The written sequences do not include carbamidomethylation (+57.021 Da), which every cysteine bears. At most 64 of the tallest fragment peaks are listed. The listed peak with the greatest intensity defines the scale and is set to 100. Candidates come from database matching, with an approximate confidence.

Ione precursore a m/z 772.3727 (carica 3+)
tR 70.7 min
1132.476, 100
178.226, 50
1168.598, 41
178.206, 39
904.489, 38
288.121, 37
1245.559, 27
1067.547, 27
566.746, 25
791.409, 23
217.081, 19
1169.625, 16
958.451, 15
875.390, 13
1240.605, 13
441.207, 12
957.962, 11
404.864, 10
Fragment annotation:
875.390 y8
1132.476 y10 +PC
566.746 y10^2+
1245.559 y11 +L
957.962 y17^2+
217.081 b2 +SE
288.121 b3 +A
Ranked matches:
1. SEALGVGDVK[GG]LPCEMDAQGPK | 90%
Molecular formula: C96H159N27O35S2
Theoretical neutral mass: 2314.0933 Da
Error: +1.3 ppm
Matched intensity: 45%
Protein match: Testin (TES, Q9UGI8)
Neutral mass: 2314.096 Da
Residues the ladder does not order: S1-E2, G5-K10, P12-C13, E14-K21

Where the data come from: The biological source of the sample is Homo sapiens. Enzyme: trypsin. Mass spectrometer: Orbitrap Fusion Lumos. Fragmentation method: HCD.